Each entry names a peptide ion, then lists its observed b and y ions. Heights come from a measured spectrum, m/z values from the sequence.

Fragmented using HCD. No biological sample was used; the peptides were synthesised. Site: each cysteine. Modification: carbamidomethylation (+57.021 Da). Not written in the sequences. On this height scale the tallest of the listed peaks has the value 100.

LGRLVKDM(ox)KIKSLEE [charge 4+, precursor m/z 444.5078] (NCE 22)
148.060	33	y1
353.211	2	b9^3+
390.906	2	b10^3+
391.748	33	b7^2+
423.750	2	y7^2+
465.266	2	b8^2+
497.268	20	y8^2+
500.309	15	b13^3+
529.313	4	b9^2+
539.366	1	b5
543.324	100	b14^3+
554.647	10	y14^3+
605.314	2	y5
618.829	1	y10^2+

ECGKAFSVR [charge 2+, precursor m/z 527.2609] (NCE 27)
175.119	18	y1
274.187	4	y2
290.081	28	b2
347.102	2	b3
354.214	5	y6^2+
361.219	24	y3
382.724	16	y7^2+
462.740	68	y8^2+
475.197	2	b4
508.288	42	y4
546.234	8	b5
579.325	100	y5
693.302	3	b6
707.420	12	y6
764.441	69	y7
879.403	7	b8
924.472	3	y8

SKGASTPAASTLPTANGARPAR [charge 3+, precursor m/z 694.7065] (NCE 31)
175.119	8	y1
216.134	25	b2
273.156	5	b3
314.188	14	y6^2+
343.209	2	y3
344.193	9	b4
431.225	5	b5
532.273	11	b6
585.312	2	b13^2+
627.369	10	y6
656.360	5	y13^2+
691.879	3	y14^2+
727.397	5	y15^2+
775.924	100	y16^2+
826.447	18	y17^2+
869.963	29	y18^2+
870.455	43	b19^2+
905.482	10	y19^2+
933.993	86	y20^2+

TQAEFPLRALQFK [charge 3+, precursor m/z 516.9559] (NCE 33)
147.113	13	y1
230.114	35	b2
294.181	19	y2
301.151	5	b3
422.240	3	y3
486.803	42	y8^2+
535.324	2	y4
560.337	44	y9^2+
606.361	2	y5
624.859	20	y10^2+
660.377	100	y11^2+
724.406	5	y12^2+
762.462	2	y6
875.546	2	y7
972.599	22	y8
1119.667	5	y9

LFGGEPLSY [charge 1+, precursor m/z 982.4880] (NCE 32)
182.081	4	y1
261.160	10	b2
269.113	30	y2
318.181	3	b3
375.203	4	b4
382.197	9	y3
479.250	100	y4
504.245	11	b5
601.298	10	b6
608.293	2	y5
714.382	7	b7
801.414	4	b8
869.404	1	y8

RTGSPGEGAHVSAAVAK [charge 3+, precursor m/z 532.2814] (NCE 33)
147.113	24	y1
218.150	25	y2
317.218	4	y3
343.167	3	b7^2+
371.678	7	b8^2+
388.255	1	y4
391.730	21	y8^2+
402.210	7	b4
427.248	3	y9^2+
455.759	10	y10^2+
459.293	3	y5
475.726	57	b10^2+
525.260	29	b11^2+
546.325	25	y6
556.284	7	b6
568.776	29	b12^2+
597.317	3	y13^2+
604.294	46	b13^2+
639.813	100	b14^2+
645.393	24	y7
685.326	12	b7
689.347	19	b15^2+
724.866	6	b16^2+
742.348	14	b8
782.452	8	y8
813.385	43	b9
910.510	3	y10
950.444	4	b10

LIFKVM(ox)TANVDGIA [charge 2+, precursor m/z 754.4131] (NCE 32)
203.139	34	y2
227.175	100	b2
260.160	9	y3
374.244	9	b3
425.249	10	b7^2+
460.767	14	b8^2+
502.339	11	b4
517.789	20	b9^2+
567.323	38	b10^2+
653.347	15	b12^2+
709.889	9	b13^2+
748.443	27	b6
760.384	11	y8
849.490	16	b7
907.419	34	y9
920.527	31	b8
1034.570	54	b9
1133.639	13	b10
1248.666	9	b11
1281.651	7	y12
1305.687	45	b12

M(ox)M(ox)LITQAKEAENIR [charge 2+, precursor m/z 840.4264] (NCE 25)
295.078	25	b2
408.162	50	b3
521.246	25	b4
731.368	25	y6
930.500	50	y8
1058.559	25	y9
1159.607	100	y10
1272.691	25	y11

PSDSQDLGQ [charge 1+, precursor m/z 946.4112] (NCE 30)
204.098	14	y2
300.119	31	b3
387.151	20	b4
515.210	33	b5
630.237	100	b6
743.321	30	b7

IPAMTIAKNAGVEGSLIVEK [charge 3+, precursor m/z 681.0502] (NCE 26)
147.113	10	y1
211.144	25	b2
276.155	15	y2
282.181	15	b3
375.224	20	y3
413.222	10	b4
488.308	10	y4
506.286	5	b10^2+
514.269	15	b5
534.797	5	b11^2+
584.331	15	b12^2+
627.353	10	b6
648.853	15	b13^2+
672.380	15	y13^2+
688.424	10	y6
698.391	10	b7
707.899	30	y14^2+
720.879	5	b15^2+
745.445	50	y7
764.441	25	y15^2+
777.421	10	b16^2+
814.965	60	y16^2+
826.486	10	b8
874.488	70	y8
880.485	55	y17^2+
916.003	100	y18^2+
964.530	55	y19^2+
973.556	10	y9
1030.578	30	y10
1068.587	5	b11
1101.615	10	y11
1215.658	10	y12